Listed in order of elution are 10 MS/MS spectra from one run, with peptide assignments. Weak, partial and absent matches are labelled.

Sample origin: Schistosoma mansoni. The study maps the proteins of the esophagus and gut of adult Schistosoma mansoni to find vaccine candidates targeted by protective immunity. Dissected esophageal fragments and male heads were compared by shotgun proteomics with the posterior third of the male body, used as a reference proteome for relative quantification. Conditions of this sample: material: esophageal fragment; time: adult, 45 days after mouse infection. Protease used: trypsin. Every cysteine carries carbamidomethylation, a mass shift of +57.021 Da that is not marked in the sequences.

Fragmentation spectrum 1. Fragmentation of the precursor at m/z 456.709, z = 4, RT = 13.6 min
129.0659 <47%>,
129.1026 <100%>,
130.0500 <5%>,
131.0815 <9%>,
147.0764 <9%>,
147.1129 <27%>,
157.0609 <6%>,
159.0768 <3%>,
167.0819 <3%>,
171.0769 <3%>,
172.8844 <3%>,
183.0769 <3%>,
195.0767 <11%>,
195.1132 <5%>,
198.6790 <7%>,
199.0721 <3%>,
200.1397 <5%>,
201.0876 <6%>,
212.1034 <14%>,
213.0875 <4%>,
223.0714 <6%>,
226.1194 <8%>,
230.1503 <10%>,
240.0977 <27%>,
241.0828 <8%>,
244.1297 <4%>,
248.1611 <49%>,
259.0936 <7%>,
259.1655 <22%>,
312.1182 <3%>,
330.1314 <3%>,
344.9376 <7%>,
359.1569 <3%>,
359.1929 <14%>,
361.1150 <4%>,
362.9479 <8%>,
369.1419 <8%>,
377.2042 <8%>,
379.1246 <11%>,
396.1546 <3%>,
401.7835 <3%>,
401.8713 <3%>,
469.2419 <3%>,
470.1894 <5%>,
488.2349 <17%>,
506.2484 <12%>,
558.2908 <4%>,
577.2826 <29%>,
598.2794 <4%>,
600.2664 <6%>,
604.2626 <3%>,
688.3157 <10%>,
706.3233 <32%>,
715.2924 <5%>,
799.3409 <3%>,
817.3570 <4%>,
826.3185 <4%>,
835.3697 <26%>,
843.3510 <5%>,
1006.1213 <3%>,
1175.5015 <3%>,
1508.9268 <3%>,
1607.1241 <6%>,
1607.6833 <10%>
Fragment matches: 147.1129: y1 +K | 248.1611: y2 +T | 377.2042: y3 +E | 506.2484: y4 +E | 577.2826: y5 +A | 706.3233: y6 +E | 835.3697: y7 +E | 129.1026: y1-H2O | 230.1503: y2-H2O | 359.1929: y3-H2O | 488.2349: y4-H2O | 688.3157: y6-H2O | 817.3570: y7-H2O | 1175.5015: y10-H2O | 240.0977: b2-H2O | 241.0828: b2-NH3 | 843.3510: b8-H2O | 131.0815: SA-CO internal | 159.0768: SA internal | 183.0769: EA-H2O internal | 200.1397: AK internal | 201.0876: EA internal | 244.1297: KD internal | 259.0936: EE internal | 312.1182: EEA-H2O internal | 330.1314: EEA internal | 359.1569: KDD internal
Peptide call: EQSSAKDDKEEAEETK - 90%
Modified residues: none | Bonds covered: 7 of 15

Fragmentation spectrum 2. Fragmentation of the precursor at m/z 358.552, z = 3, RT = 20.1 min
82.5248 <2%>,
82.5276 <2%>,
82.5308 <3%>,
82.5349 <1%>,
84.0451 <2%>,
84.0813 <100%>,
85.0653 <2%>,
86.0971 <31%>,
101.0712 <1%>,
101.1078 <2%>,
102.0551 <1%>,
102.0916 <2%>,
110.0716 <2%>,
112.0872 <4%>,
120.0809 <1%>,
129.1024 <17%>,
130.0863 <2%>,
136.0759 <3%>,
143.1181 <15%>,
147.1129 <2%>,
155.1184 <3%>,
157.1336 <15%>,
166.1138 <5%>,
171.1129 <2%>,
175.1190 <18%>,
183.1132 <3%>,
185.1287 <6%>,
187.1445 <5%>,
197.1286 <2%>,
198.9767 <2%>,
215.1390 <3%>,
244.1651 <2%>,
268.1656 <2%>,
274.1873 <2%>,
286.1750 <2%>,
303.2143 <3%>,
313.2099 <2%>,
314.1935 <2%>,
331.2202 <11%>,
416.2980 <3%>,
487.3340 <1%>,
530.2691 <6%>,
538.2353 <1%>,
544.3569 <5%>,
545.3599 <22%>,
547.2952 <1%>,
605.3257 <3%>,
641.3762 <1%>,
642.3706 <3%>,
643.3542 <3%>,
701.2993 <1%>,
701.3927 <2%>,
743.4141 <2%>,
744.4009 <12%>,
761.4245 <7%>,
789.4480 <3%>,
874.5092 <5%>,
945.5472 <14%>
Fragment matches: 175.1190: y1 +R | 331.2202: y2 +R | 166.1138: y2(2+) | 547.2952: y4 +TD | 761.4245: y6 +TL | 874.5092: y7 +I | 945.5472: y8 +A | 313.2099: y2-H2O | 314.1935: y2-NH3 | 530.2691: y4-NH3 | 642.3706: y5-H2O | 643.3542: y5-NH3 | 743.4141: y6-H2O | 744.4009: y6-NH3 | 183.1132: b2-NH3 | 101.1078: a1 | 268.1656: AIT-H2O internal | 286.1750: AIT internal | 84.0813: Imm-K-NH3 | 86.0971: Imm-L/I | 112.0872: Imm-R-NH3
Peptide call: KAITLTDRR - 99%
Modified residues: none | Bonds covered: 6 of 8

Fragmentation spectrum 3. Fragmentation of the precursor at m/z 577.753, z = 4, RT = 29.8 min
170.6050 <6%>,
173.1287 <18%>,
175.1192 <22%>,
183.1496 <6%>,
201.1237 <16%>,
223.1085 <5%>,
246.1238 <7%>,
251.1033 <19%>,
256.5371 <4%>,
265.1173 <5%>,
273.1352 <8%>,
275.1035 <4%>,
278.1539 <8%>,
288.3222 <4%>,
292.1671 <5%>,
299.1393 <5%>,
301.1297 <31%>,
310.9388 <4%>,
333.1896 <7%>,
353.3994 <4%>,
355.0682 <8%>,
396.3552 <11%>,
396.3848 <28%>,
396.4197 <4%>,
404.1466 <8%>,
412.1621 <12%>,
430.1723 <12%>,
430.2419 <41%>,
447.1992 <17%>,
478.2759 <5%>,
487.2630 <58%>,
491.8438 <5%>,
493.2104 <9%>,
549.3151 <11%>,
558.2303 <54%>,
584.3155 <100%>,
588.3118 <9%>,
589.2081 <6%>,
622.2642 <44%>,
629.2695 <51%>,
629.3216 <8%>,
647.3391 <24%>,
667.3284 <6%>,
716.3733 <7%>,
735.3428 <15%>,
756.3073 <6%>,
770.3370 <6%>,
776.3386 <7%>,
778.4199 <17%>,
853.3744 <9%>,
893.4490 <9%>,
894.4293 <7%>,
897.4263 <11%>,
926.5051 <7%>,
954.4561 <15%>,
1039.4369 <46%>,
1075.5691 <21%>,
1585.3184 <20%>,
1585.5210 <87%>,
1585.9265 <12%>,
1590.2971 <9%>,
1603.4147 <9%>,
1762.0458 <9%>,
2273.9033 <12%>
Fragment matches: 278.1539: y2 +MK | 853.3744: y8 | 1039.4369: y10 +GE | 301.1297: b2 +HY | 430.1723: b3 +E | 558.2303: b4 +Q | 629.2695: b5 +A | 412.1621: b3-H2O | 273.1352: a2
Peptide call: HYEQAADYYKGEESNSSAMK - 90%
Modified residues: none | Bonds covered: 7 of 19
Another precursor seems to contribute: M[Oxidation]DDTQAGFVR (2+), giving 175.1192: y1 | 478.2759: y4 | 549.3151: y5 | 778.4199: y7 | 893.4490: y8

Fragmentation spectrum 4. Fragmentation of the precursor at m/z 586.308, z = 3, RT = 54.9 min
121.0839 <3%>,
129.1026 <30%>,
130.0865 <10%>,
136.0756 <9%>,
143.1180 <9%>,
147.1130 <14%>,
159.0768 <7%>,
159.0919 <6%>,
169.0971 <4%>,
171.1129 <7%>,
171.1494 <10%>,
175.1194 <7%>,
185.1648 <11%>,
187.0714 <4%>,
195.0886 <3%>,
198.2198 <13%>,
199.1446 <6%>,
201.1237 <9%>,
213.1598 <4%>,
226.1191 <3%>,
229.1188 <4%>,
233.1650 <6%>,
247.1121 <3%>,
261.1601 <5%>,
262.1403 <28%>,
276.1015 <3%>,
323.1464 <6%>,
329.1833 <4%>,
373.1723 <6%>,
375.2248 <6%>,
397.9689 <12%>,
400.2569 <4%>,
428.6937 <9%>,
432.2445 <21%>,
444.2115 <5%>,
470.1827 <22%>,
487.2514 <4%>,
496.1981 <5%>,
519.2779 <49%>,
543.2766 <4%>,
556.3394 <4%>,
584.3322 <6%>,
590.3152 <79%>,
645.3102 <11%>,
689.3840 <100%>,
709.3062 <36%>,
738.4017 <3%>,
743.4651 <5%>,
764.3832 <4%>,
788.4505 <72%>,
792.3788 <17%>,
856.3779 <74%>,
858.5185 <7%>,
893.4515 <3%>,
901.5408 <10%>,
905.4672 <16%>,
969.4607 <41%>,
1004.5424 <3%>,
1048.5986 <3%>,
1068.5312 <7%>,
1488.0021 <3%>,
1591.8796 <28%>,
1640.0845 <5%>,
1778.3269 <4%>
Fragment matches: 147.1130: y1 +K | 262.1403: y2 +D | 375.2248: y3 +L | 432.2445: y4 +G | 519.2779: y5 +S | 590.3152: y6 +A | 689.3840: y7 +V | 788.4505: y8 +V | 901.5408: y9 +L | 1048.5986: y10 +F | 195.0886: b2 +GH | 323.1464: b3 +Q | 470.1827: b4 +M[Oxidation] | 709.3062: b7 +PAA | 856.3779: b8 +F | 428.6937: b8(2+) | 969.4607: b9 +L | 1068.5312: b10 +V | 129.1026: y1-H2O | 130.0865: y1-NH3 | 645.3102: b7-CH4SO | 792.3788: b8-CH4SO | 905.4672: b9-CH4SO | 143.1180: VA-CO internal | 159.0768: AS internal | 169.0971: PA internal | 171.1129: VA internal | 171.1494: VV-CO internal | 185.1648: LV-CO internal | 199.1446: VV internal | 201.1237: LD-CO internal | 213.1598: LV internal | 229.1188: LD internal | 233.1650: FL-CO internal | 261.1601: FL internal | 276.1015: QM[Oxidation] internal | 329.1833: ASGL internal | 373.1723: SGLD internal
Peptide call: GHQM[Oxidation]PAAFLVVASGLDK - 99%
Modified residues: oxidation on M4 | Bonds covered: 13 of 16

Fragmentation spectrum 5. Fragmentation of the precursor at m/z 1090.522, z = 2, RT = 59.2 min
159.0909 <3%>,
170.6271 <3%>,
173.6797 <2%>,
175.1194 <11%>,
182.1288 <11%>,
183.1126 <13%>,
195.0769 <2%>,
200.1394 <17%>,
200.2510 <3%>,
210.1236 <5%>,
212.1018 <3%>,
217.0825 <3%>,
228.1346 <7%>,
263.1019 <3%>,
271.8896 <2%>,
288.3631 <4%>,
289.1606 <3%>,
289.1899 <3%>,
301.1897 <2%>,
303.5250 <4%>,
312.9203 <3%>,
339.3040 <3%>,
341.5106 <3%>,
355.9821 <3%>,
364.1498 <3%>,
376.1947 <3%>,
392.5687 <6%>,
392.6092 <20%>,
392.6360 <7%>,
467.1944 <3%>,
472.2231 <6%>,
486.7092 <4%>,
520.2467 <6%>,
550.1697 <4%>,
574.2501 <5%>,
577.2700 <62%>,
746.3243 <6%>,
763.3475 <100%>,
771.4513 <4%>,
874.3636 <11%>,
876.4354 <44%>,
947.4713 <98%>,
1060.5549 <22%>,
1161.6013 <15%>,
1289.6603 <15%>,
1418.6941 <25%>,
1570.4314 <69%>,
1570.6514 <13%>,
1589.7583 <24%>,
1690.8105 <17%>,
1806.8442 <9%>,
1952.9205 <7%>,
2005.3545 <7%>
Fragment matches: 175.1194: y1 +R | 289.1606: y2 +N | 376.1947: y3 +S | 520.2467: y5 +GS | 577.2700: y6 +G | 763.3475: y7 +W | 876.4354: y8 +I | 947.4713: y9 +A | 1060.5549: y10 +I | 1161.6013: y11 +T | 1289.6603: y12 +Q | 1418.6941: y13 +E | 1589.7583: y15 +GN | 1690.8105: y16 +T | 1952.9205: y18 +FD | 228.1346: b2 +QV | 746.3243: y7-NH3 | 210.1236: b2-H2O | 472.2231: b4-H2O | 574.2501: b5-NH3 | 874.3636: b8-NH3 | 200.1394: a2 | 217.0825: DT internal | 263.1019: FD internal | 364.1498: FDT internal | 159.0909: Imm-W
Peptide call: QVFDTGNEQTIAIWGGSSNR - 99%
Modified residues: none | Bonds covered: 15 of 19

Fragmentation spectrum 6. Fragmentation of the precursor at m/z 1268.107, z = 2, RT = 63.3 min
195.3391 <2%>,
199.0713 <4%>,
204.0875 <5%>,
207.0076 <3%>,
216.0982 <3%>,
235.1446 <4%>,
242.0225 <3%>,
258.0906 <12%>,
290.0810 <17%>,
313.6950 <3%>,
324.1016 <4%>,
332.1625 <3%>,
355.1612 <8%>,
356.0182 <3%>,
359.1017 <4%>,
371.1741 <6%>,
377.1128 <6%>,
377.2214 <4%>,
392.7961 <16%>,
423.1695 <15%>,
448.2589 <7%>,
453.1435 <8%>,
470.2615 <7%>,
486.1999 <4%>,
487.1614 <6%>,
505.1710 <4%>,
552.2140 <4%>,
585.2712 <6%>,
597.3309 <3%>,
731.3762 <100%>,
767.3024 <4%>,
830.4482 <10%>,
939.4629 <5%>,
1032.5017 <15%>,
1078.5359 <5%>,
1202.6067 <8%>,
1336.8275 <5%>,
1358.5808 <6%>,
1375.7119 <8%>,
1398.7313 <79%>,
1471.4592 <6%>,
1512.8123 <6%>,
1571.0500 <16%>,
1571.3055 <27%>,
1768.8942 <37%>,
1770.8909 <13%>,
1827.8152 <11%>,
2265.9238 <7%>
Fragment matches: 377.2214: y3 +MVK | 448.2589: y4 +A | 731.3762: y7 +PGE | 830.4482: y8 +V | 1032.5017: y10 +SD | 1202.6067: y12 +GL | 1398.7313: y14 +PV | 1768.8942: y17 +PCL | 423.1695: b3 +VYC | 552.2140: b4 +E | 767.3024: b6 +SQ | 235.1446: a2 | 216.0982: SQ internal | 258.0906: PC internal | 290.0810: CE internal | 324.1016: YC internal | 355.1612: PGEA internal | 359.1017: CES-H2O internal | 371.1741: PCL internal | 377.1128: CES internal | 453.1435: YCE internal | 486.1999: PGEAM internal | 505.1710: CESQ internal | 585.2712: PGEAMV internal
Peptide call: VYCESQPCLPVGLSDVPGEAMVK - 90%
Modified residues: only the fixed ones | Bonds covered: 10 of 22

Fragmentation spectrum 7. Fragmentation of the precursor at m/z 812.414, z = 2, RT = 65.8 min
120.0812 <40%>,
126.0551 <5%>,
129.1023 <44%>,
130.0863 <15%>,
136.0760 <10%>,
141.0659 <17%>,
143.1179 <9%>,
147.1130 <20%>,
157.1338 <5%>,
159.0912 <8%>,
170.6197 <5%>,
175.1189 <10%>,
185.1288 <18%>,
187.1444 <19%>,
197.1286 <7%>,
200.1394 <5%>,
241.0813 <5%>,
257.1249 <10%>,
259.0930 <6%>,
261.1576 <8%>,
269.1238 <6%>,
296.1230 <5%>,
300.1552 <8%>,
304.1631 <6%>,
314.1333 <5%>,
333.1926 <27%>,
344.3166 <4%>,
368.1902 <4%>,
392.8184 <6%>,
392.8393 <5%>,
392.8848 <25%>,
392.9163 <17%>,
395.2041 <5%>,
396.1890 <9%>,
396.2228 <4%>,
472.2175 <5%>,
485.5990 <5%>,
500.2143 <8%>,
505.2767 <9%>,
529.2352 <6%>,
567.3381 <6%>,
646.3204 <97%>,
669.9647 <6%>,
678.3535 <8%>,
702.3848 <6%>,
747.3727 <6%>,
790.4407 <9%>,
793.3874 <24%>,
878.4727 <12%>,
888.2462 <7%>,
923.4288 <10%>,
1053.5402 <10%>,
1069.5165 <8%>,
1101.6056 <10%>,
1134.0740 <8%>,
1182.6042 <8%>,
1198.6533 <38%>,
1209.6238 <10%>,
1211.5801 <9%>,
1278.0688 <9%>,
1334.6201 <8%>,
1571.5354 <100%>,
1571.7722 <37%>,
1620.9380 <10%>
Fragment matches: 147.1130: y1 +K | 333.1926: y2 +W | 646.3204: y5 +PSE | 793.3874: y6 +F | 1053.5402: y8 +FL | 1209.6238: y10 +GV | 472.2175: b5 | 129.1023: y1-H2O | 130.0863: y1-NH3 | 141.0659: b2-H2O | 269.1238: b3-H2O | 296.1230: PSE-H2O internal | 304.1631: GVF internal | 314.1333: PSE internal | 500.2143: PSEW internal | 120.0812: Imm-F | 159.0912: Imm-W
Peptide call: GTQQGVFLFPSEWK - 99%
Modified residues: none | Bonds covered: 7 of 13

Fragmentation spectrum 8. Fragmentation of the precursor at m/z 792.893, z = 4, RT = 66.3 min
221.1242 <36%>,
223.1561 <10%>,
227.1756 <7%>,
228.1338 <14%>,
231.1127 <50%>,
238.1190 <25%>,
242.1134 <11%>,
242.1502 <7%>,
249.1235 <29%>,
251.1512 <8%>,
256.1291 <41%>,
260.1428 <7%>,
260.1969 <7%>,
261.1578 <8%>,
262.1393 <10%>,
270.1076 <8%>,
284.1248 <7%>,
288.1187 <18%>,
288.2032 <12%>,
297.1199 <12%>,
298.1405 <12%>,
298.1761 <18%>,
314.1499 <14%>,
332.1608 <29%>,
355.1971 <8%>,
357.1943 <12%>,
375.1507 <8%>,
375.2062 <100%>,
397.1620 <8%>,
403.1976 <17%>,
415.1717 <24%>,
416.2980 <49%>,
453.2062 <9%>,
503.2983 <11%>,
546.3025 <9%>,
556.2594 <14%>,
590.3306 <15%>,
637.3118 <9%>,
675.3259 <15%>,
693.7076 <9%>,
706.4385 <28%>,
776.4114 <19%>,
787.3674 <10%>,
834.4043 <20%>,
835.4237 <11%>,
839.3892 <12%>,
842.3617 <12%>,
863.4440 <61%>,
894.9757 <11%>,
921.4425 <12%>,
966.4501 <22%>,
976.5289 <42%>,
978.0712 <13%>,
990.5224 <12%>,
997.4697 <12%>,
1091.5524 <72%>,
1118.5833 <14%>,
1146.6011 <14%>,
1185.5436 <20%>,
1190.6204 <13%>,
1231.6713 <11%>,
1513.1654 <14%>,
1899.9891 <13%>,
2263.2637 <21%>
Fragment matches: 375.2062: y3 +PMK | 503.2983: y4 +K | 590.3306: y5 +S | 776.4114: y6 +W | 863.4440: y7 +S | 976.5289: y8 +L | 1091.5524: y9 +D | 1190.6204: y10 +V | 249.1235: b2 +FT | 260.1428: y2-H2O | 357.1943: y3-H2O | 231.1127: b2-H2O | 332.1608: b3-H2O | 403.1976: b4-H2O | 238.1190: PGT-H2O internal | 242.1134: SPG internal | 256.1291: PGT internal | 270.1076: TAD-H2O internal | 288.1187: TAD internal | 375.1507: TADS internal | 556.2594: PTIED internal
Peptide call: FTTADSPGTPTIEDVGKNFVDLSWSKPMK - 90%
Modified residues: none | Bonds covered: 9 of 28

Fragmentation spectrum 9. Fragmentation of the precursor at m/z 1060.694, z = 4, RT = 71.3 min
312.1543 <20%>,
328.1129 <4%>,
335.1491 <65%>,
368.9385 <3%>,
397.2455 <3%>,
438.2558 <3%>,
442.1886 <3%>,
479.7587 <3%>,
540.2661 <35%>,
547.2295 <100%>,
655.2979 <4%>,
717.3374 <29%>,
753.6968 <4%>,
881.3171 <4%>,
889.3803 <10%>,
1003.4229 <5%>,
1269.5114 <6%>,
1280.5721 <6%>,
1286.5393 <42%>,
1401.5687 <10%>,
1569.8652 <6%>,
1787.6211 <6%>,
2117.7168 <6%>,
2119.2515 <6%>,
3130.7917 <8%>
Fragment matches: 335.1491: y2 +CR | 547.2295: y4 +PD | 717.3374: y6 +GI | 889.3803: y8 +GD | 1003.4229: y9 +N | 1286.5393: y12 +PDA | 1401.5687: y13 +D | 1269.5114: y12-NH3 | 328.1129: b3-NH3 | 312.1543: PDV internal | 540.2661: PDVLD internal
Peptide call: TQDSDMDGLLNHVDEDDDNDGIPDVLDPDANGDGIPDCR - 60%

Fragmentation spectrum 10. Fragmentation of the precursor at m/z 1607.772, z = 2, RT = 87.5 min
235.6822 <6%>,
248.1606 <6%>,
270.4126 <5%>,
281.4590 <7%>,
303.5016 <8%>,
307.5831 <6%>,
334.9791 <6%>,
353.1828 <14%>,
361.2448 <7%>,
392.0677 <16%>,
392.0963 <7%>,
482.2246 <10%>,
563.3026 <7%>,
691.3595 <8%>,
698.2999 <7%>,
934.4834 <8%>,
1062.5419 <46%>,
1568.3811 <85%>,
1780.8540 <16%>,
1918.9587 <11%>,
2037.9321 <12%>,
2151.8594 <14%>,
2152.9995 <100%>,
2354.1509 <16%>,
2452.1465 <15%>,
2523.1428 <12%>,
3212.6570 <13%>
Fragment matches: 248.1606: y2 +TK | 361.2448: y3 +L | 563.3026: y5 +SD | 691.3595: y6 +Q | 934.4834: y9 +TAA | 1062.5419: y11 +GA | 353.1828: b3 +[Gln->pyro-Glu]-QQL | 482.2246: b4 +E | 698.2999: b6 +SE | 1780.8540: b15 | 2152.9995: b18 +EQD
Peptide call: [Gln->pyro-Glu]-QQLESELEEVVDRLEEQDGATAAQSDLTK - 90%
Modified residues: cyclisation to pyroglutamate on the N-terminus | Bonds covered: 10 of 28